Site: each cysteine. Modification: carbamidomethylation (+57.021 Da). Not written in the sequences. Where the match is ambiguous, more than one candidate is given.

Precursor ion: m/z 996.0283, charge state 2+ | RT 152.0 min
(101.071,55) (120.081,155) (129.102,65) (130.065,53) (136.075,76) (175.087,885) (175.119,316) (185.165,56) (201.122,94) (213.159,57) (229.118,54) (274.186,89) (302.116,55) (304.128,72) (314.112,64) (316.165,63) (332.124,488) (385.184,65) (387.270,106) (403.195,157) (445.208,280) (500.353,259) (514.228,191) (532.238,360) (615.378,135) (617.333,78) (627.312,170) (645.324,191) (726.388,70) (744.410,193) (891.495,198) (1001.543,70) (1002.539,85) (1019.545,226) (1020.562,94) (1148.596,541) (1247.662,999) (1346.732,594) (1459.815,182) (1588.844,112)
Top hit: SLW[Oxidation]ELVVEQFEDLLVR
Conf.: very likely
Chemical formula: C92H143N21O28
Matched intensity: 81%
Cleavages seen: 13 of 15
Precursor neutral mass: 1990.042 Da
Order not fixed by the main ion series: S1-L2, F10-E11
Ion assignments: 175.119 y1, 274.186 y2, 387.270 y3, 500.353 y4, 615.378 y5, 891.495 y7, 1019.545 y8, 1148.596 y9, 1247.662 y10, 1346.732 y11, 1459.815 y12, 1588.844 y13, 201.122 b2, 403.195 b3, 532.238 b4, 645.324 b5, 1001.543 y8-H2O, 1002.539 y8-NH3, 385.184 b3-H2O, 514.228 b4-H2O, 627.312 b5-H2O, 726.388 b6-H2O, 185.165 internal LV-CO, 213.159 internal LV, 229.118 internal VE, 304.128 internal W[Oxidation]E-CO, 314.112 internal W[Oxidation]E-H2O, 316.165 internal LW[Oxidation], 332.124 internal W[Oxidation]E, 445.208 internal LW[Oxidation]E, 101.071 imm Q, 120.081 imm F

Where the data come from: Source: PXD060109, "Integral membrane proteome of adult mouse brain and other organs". The sample was obtained from Mus musculus. Conditions of this sample: genotype: wild type; material: skeletal muscle; extract: integral membrane fraction (carbonate-extracted); time: adult. Proteins were digested with trypsin.